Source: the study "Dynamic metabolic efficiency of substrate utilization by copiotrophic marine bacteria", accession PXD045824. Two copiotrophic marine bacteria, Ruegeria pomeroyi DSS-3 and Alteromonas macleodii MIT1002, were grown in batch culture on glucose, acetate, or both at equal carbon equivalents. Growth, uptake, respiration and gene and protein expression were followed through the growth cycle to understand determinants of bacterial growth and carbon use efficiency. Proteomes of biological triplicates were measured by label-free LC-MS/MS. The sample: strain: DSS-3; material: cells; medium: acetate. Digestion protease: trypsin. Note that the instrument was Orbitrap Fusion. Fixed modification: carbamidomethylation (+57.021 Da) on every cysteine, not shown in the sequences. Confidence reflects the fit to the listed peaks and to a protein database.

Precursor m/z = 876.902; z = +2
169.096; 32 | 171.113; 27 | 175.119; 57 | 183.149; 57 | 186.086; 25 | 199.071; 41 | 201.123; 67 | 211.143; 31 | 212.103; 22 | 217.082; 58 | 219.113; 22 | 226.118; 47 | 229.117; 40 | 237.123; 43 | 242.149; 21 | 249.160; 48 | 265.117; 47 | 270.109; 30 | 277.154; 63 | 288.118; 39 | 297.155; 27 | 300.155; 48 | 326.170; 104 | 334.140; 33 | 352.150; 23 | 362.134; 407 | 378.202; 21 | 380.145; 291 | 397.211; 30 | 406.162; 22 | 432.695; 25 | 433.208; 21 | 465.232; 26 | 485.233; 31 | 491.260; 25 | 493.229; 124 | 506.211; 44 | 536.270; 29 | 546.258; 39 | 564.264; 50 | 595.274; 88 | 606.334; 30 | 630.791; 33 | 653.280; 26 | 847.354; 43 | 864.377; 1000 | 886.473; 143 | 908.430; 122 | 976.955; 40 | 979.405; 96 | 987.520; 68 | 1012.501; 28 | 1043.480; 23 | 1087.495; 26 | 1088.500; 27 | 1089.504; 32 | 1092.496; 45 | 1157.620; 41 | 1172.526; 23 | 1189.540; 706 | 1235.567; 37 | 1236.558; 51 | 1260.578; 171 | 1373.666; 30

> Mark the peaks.
mz,ion
175.119,y1
506.211,y5
653.280,y6
864.377,y8
432.695,y8²⁺
979.405,y9
1092.496,y10
1189.540,y11
595.274,y11²⁺
1260.578,y12
630.791,y12²⁺
1373.666,y13
217.082,b2
380.145,b3
493.229,b4
564.264,b5
847.354,y8-NH3
199.071,b2-H2O
362.134,b3-H2O
546.258,b5-H2O
352.150,a3
465.232,a4
536.270,a5
169.096,AP internal
183.149,PI-CO internal
211.143,PI internal
212.103,PN internal
237.123,TY-CO internal
249.160,YL-CO internal
265.117,TY internal
277.154,YL internal
326.170,PID internal
378.202,TYL internal
397.211,APID internal

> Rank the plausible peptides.
DTYLAPIDPNFGGCGR - 99%
Further peaks fit a co-eluting peptide: DIANAPSAEKAMAEAGITPAQVTGTGR (3+), giving b2 229.117, b3 300.155, b5 485.233, y5 491.260, y9 886.473, y10 987.520, y12 1157.620